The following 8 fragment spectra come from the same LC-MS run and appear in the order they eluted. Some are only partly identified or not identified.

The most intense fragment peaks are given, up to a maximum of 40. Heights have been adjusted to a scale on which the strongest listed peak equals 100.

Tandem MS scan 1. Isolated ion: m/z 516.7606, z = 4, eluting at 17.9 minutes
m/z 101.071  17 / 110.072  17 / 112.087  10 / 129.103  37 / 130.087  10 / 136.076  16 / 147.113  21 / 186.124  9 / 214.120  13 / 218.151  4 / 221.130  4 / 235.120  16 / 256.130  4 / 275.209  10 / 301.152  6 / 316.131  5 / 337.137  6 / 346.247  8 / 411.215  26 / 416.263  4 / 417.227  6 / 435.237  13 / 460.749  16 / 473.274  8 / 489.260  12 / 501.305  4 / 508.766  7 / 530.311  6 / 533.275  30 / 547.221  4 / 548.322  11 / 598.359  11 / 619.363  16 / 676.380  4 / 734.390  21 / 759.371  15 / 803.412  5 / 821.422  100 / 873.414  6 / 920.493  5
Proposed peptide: unidentified

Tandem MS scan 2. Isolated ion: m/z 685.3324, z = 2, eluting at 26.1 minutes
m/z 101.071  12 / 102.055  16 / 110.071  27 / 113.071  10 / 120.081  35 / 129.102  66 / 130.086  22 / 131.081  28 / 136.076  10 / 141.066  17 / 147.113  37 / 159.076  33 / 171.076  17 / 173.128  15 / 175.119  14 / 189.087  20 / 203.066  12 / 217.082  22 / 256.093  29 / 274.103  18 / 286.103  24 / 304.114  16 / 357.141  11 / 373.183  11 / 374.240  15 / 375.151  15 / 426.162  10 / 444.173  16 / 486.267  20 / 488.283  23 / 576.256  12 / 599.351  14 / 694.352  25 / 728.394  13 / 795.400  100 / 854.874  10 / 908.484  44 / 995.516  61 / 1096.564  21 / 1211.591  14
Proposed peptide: no confident match

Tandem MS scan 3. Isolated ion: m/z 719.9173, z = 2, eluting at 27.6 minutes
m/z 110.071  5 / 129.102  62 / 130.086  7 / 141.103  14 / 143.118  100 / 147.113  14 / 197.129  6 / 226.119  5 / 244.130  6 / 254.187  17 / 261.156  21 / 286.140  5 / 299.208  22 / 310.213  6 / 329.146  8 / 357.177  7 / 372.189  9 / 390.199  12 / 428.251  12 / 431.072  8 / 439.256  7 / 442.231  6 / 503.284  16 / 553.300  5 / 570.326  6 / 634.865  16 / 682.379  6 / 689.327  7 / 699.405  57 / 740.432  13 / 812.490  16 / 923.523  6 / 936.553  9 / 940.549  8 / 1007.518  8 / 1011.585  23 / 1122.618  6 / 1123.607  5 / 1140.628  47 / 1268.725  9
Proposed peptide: no confident match

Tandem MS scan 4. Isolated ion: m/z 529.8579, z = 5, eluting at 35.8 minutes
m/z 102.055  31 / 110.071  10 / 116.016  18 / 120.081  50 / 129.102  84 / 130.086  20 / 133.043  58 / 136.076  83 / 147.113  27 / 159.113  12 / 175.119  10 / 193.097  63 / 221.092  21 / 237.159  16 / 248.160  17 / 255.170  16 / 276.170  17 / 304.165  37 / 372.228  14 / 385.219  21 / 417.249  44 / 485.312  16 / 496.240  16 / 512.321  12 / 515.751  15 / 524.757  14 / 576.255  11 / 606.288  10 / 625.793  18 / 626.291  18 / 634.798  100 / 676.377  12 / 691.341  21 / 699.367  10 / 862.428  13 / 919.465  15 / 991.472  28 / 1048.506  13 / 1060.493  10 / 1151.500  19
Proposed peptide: LNDKLDYEC(+57.02)LIGYENEYKHTK
Assignment confidence: firm
Also possible: -
Modifications: carbamidomethylation on C9
Explained peaks:
| m/z | ion |
|---|---|
| 102.055 | Imm-E |
| 110.071 | Imm-H |
| 129.102 | y1-H2O |
| 130.086 | y1-NH3 |
| 133.043 | Imm-C(cam) |
| 136.076 | Imm-Y |
| 147.113 | y1 |
| 193.097 | internal-GY-CO |
| 221.092 | internal-GY |
| 248.160 | y2 |
| 385.219 | y3 |
| 496.240 | b8^2+ |
| 515.751 | y8-H2O^2+ |
| 524.757 | y8^2+ |
| 576.255 | b9^2+ |
| 606.288 | y9^2+ |
| 625.793 | y10-H2O^2+ |
| 626.291 | y10-NH3^2+ |
| 634.798 | y10^2+ |
| 676.377 | y5 |
| 691.341 | y11^2+ |
| 699.367 | b6 |
| 862.428 | b7 |
| 919.465 | y7 |
| 991.472 | b8 |
| 1048.506 | y8 |
| 1151.500 | b9 |

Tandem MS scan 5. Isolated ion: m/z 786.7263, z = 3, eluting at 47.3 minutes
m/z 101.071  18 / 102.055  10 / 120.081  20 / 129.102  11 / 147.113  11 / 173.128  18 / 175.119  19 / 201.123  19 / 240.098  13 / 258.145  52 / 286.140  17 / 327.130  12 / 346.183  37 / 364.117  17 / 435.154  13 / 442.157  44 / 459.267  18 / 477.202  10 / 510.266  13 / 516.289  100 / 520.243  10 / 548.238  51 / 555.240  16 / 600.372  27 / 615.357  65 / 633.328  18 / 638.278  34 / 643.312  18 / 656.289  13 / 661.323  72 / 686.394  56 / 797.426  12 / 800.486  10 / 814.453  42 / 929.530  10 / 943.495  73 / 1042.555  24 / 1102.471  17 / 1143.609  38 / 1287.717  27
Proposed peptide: IASM(+15.99)EIPNDDITVEQAVGLGNR
Assignment confidence: firm
Also possible: -
Modifications: oxidation on M4
Explained peaks:
| m/z | ion |
|---|---|
| 101.071 | Imm-Q |
| 102.055 | Imm-E |
| 173.128 | internal-TV-CO |
| 175.119 | y1 |
| 201.123 | internal-TV |
| 327.130 | internal-PND |
| 346.183 | y3 |
| 364.117 | internal-SM(+15.99)E |
| 435.154 | internal-ASM(+15.99)E |
| 442.157 | internal-PNDD |
| 459.267 | y4 |
| 477.202 | internal-SM(+15.99)EI |
| 516.289 | y5 |
| 520.243 | a5 |
| 548.238 | b5 |
| 555.240 | internal-PNDDI |
| 615.357 | y6 |
| 633.328 | a6 |
| 643.312 | b6-H2O |
| 656.289 | internal-PNDDIT |
| 661.323 | b6 |
| 686.394 | y7 |
| 797.426 | y8-NH3 |
| 814.453 | y8 |
| 943.495 | y9 |
| 1042.555 | y10 |
| 1102.471 | b10 |
| 1143.609 | y11 |

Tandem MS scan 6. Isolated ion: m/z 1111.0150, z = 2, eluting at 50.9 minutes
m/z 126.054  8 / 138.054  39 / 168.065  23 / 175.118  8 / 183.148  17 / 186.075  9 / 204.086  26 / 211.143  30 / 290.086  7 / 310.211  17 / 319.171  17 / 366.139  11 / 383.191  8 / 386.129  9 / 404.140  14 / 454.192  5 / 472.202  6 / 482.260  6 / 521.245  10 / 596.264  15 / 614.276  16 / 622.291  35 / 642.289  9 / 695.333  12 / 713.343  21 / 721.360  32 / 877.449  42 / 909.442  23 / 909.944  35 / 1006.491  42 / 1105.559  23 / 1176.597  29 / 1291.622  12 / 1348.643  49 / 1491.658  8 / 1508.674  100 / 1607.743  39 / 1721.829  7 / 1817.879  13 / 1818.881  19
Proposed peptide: unknown

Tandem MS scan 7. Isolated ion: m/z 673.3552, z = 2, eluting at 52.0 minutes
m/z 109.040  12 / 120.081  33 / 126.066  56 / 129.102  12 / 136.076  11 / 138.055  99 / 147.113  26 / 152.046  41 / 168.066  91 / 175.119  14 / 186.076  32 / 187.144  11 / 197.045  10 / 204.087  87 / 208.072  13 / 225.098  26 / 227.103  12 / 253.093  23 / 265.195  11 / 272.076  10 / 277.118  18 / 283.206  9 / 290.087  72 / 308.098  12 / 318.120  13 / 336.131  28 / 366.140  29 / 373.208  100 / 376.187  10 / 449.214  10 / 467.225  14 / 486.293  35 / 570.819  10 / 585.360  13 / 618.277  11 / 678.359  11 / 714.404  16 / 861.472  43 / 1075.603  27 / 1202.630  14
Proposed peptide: unidentified

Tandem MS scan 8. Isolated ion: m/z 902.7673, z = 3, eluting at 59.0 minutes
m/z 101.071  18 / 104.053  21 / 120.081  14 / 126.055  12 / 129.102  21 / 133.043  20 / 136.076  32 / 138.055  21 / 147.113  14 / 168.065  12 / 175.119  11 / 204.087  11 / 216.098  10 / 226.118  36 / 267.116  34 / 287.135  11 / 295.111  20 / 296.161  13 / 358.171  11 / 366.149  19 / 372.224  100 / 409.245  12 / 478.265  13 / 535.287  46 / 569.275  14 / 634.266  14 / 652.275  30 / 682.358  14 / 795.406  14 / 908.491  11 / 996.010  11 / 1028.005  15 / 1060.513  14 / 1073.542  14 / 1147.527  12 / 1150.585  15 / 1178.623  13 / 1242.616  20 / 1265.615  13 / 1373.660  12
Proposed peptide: MYASQAPPTLC(+57.02)LMGNYLM(+15.99)IYPQK
Assignment confidence: firm
Also possible: -
Modifications: carbamidomethylation on C11 and oxidation on M18
Explained peaks:
| m/z | ion |
|---|---|
| 101.071 | Imm-Q |
| 104.053 | Imm-M |
| 129.102 | y1-H2O |
| 133.043 | Imm-C(cam) |
| 136.076 | Imm-Y |
| 147.113 | y1 |
| 216.098 | internal-SQ |
| 226.118 | internal-PQ |
| 267.116 | a2 |
| 287.135 | internal-ASQ |
| 295.111 | b2 |
| 296.161 | internal-PPT |
| 358.171 | internal-ASQA |
| 366.149 | b3 |
| 372.224 | y3 |
| 409.245 | internal-PPTL |
| 535.287 | y4 |
| 569.275 | internal-PPTLC(+57.02) |
| 634.266 | b6-H2O |
| 652.275 | b6 |
| 682.358 | internal-PPTLC(+57.02)L |
| 795.406 | y6 |
| 908.491 | y7 |
| 996.010 | y17-CH4SO^2+ |
| 1028.005 | y17^2+ |
| 1060.513 | b10 |
| 1178.623 | y10-CH4SO |
| 1242.616 | y10 |
| 1373.660 | y11 |

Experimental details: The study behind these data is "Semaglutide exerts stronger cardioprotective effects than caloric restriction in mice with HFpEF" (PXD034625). Sample species: Mus musculus. For digestion, trypsin was used. Fragmentation method: HCD.